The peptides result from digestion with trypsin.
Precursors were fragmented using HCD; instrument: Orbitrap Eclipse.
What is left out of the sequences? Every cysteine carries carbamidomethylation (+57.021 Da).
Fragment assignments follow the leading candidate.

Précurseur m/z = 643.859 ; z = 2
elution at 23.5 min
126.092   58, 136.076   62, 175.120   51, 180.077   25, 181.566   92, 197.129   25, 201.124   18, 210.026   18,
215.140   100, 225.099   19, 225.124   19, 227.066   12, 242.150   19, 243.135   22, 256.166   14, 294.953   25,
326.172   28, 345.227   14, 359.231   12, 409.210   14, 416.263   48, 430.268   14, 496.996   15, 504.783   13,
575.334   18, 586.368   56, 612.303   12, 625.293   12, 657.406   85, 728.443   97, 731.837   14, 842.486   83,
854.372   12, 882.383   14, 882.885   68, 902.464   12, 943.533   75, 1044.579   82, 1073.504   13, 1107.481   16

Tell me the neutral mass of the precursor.
Result 1285.703 Da; calc: (m/z − 1.00728) × 2.

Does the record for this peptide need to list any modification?
Yes, this peptide has acetylation on K8 and acetylation on K10.

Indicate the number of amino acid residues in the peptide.
11 residues.

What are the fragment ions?
175.120 -> y(1), 345.227 -> y(2), 416.263 -> y(3), 586.368 -> y(4), 657.406 -> y(5), 728.443 -> y(6), 842.486 -> y(7), 943.533 -> y(8), 1044.579 -> y(9), 243.135 -> b(2), 225.124 -> b(2)-H2O, 326.172 -> b(3)-H2O, 612.303 -> b(6)-H2O, 215.140 -> a(2), 242.150 -> internal AK[+42.0106], 126.092 -> Imm-K(ac)-NH3

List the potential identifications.
EITTNAAK[+42.0106]AK[+42.0106]R (prob. 90%)

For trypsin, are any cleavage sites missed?
Count: 0.

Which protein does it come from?
Guanine nucleotide exchange factor LTE1 (LTE1, P07866), residues 83 to 93.